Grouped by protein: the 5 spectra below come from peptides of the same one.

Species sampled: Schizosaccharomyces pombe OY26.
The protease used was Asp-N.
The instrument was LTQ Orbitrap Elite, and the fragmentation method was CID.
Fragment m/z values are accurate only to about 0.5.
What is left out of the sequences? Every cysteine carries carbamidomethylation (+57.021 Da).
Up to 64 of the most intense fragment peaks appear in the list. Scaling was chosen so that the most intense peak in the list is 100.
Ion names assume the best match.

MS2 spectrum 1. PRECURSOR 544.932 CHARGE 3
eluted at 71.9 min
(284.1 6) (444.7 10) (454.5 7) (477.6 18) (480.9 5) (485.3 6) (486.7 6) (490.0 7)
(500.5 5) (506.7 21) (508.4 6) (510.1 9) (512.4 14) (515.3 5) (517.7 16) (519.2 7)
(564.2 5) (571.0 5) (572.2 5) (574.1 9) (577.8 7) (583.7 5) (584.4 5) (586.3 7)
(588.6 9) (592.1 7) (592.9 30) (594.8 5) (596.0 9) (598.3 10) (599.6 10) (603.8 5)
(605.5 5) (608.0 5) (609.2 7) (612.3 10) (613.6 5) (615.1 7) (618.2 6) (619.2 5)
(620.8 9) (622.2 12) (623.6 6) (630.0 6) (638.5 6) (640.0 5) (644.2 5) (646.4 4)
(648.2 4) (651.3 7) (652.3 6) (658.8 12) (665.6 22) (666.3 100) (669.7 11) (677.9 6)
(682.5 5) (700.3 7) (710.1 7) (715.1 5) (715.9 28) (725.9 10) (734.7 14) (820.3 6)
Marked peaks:
| m/z | ion |
|---|---|
| 700.3 | b5 |
| 620.8 | b10^2 |
| 734.7 | b12^2 |
Match: DHFHYLGKELNLM[+15.9949]
Reliability: 0.99

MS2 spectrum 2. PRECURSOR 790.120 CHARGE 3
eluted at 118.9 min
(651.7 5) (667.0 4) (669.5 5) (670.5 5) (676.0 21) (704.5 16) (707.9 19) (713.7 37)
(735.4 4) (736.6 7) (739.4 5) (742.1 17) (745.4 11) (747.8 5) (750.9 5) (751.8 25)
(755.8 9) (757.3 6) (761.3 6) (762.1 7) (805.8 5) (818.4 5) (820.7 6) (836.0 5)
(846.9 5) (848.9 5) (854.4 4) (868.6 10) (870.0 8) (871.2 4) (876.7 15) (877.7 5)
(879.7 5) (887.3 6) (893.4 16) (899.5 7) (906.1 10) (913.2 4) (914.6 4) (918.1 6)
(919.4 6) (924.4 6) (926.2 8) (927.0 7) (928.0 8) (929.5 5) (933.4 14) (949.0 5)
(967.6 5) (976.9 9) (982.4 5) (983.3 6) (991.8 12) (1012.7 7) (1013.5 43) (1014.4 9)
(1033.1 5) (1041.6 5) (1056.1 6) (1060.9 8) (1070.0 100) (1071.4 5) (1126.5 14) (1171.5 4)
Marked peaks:
| m/z | ion |
|---|---|
| 899.5 | y8 |
| 1012.7 | y9 |
| 755.8 | y14^2 |
| 876.7 | y16^2 |
| 991.8 | y18^2 |
| 929.5 | b9 |
| 1171.5 | b11 |
| 1013.5 | b19^2 |
| 676.0 | b19^3 |
| 1070.0 | b20^2 |
| 713.7 | b20^3 |
| 1126.5 | b21^2 |
Match: DATVETLKAIEGKIARQAEILV
Reliability: 0.99

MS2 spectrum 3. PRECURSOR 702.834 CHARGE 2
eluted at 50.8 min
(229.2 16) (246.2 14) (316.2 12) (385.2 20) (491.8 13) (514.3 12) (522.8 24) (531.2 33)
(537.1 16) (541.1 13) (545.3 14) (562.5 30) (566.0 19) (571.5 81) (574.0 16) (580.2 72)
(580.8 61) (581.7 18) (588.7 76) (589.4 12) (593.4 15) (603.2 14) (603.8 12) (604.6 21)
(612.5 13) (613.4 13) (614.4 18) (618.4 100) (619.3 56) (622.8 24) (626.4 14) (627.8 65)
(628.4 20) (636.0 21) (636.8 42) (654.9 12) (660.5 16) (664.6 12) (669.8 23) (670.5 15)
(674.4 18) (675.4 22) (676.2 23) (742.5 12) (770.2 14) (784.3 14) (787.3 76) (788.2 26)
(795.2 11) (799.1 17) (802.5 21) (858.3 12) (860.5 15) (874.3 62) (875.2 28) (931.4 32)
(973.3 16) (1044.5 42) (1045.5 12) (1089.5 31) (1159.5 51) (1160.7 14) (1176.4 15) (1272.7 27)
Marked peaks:
| m/z | ion |
|---|---|
| 246.2 | y2 |
| 603.2 | y6 |
| 787.3 | y8 |
| 874.3 | y9 |
| 1089.5 | y11 |
| 545.3 | y11^2 |
| 1176.4 | y12 |
| 588.7 | y12^2 |
| 229.2 | b2 |
| 316.2 | b3 |
| 531.2 | b5 |
| 618.4 | b6 |
| 802.5 | b8 |
| 973.3 | b10 |
| 1159.5 | b12 |
| 1272.7 | b13 |
| 636.8 | b13^2 |
| 770.2 | y8-NH3 |
| 385.2 | b4-H2O |
| 514.3 | b5-NH3 |
| 784.3 | b8-H2O |
| 788.2 | y8+i |
| 875.2 | y9+i |
| 1160.7 | b12+i |
Match: DISSKSPSGNDALN
Reliability: 0.99

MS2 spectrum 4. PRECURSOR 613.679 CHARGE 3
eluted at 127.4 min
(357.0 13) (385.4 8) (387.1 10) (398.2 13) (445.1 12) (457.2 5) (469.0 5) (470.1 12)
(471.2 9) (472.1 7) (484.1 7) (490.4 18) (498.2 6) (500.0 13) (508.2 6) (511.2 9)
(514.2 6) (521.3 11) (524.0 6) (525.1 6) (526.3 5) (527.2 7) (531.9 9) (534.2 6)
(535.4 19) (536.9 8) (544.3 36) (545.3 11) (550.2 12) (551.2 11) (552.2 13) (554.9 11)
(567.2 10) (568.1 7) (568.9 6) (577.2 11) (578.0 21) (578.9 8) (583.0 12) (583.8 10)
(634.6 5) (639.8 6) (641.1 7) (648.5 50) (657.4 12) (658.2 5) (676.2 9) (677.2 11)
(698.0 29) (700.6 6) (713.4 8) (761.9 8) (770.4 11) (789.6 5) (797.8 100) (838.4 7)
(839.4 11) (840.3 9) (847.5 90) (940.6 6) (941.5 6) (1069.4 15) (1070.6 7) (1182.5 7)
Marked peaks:
| m/z | ion |
|---|---|
| 445.1 | y4 |
| 544.3 | y5 |
| 657.4 | y6 |
| 770.4 | y7 |
| 357.0 | b3 |
| 470.1 | b4 |
| 940.6 | b8 |
| 1069.4 | b9 |
| 535.4 | b9^2 |
| 1182.5 | b10 |
| 648.5 | b11^2 |
| 698.0 | b12^2 |
| 761.9 | b13^2 |
| 797.8 | b14^2 |
| 847.5 | b15^2 |
| 583.0 | b10-H2O^2 |
| 545.3 | y5+i |
| 658.2 | y6+i |
| 1070.6 | b9+i |
Match: DLQLKNDLELLVQAVQ
Reliability: 0.99

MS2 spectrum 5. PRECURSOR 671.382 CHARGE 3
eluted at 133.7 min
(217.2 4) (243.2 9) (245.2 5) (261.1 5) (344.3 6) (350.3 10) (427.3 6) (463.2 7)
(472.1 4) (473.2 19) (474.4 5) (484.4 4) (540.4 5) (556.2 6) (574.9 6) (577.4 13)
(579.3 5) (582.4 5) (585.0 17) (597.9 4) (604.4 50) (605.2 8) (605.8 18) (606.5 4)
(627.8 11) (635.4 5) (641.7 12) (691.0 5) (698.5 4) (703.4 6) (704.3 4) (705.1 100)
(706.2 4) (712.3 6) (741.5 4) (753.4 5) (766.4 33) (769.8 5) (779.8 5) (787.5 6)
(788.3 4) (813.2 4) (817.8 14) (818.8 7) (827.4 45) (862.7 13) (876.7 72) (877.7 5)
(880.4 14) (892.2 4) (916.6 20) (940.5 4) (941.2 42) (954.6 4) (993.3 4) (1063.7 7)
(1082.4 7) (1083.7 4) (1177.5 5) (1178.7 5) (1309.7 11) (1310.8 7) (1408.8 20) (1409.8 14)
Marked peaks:
| m/z | ion |
|---|---|
| 261.1 | y2 |
| 604.4 | y5 |
| 703.4 | y6 |
| 712.3 | b6 |
| 1082.4 | b10 |
| 605.8 | b11^2 |
| 1309.7 | b12 |
| 1408.8 | b13 |
| 705.1 | b13^2 |
| 753.4 | b14^2 |
| 827.4 | b15^2 |
| 876.7 | b16^2 |
| 941.2 | b17^2 |
| 243.2 | y2-H2O |
| 741.5 | a7 |
| 605.2 | y5+i |
| 1310.8 | b12+i |
| 1409.8 | b13+i |
Match: DLLQELGAIEKVVPFVEL
Reliability: 0.99

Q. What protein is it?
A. 26S proteasome regulatory subunit rpn1 (rpn1, P87048).

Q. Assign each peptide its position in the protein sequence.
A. DISSKSPSGNDALN (5-18), DLQLKNDLELLVQAVQ (50-65), DLLQELGAIEKVVPFVEL (208-225), DHFHYLGKELNLM (325-337), DATVETLKAIEGKIARQAEILV (573-594).

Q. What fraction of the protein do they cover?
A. 83 of 891 residues, which is 9%.